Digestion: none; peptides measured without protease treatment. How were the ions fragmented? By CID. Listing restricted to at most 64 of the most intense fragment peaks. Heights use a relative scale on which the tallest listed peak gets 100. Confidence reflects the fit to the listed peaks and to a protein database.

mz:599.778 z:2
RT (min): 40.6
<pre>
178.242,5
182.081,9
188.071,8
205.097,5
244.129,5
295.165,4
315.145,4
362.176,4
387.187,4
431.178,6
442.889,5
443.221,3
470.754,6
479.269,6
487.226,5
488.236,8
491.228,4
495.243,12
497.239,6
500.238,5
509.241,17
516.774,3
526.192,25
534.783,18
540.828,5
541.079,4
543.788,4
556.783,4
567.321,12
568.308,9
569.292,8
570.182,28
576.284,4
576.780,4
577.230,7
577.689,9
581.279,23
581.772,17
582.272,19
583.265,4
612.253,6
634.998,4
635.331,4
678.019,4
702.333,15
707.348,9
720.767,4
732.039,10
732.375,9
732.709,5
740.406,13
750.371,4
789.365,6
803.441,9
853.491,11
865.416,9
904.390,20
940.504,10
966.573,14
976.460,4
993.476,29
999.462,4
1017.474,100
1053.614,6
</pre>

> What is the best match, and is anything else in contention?
1. KEESLDSDLY | 99%

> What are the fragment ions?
[(182.081, "y(1)+"), (295.165, "y(2)+"), (387.187, "b(3)+"), (431.178, "internal LDSD"), (500.238, "b(9)-H2O++"), (509.241, "b(9)++"), (569.292, "b(5)-H2O+"), (612.253, "y(5)+"), (702.333, "b(6)+"), (789.365, "b(7)+"), (904.390, "b(8)+"), (999.462, "b(9)-H2O+"), (1017.474, "b(9)+")]

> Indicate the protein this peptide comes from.
Platelet basic protein (PPBP, P02775), residues 49 to 58.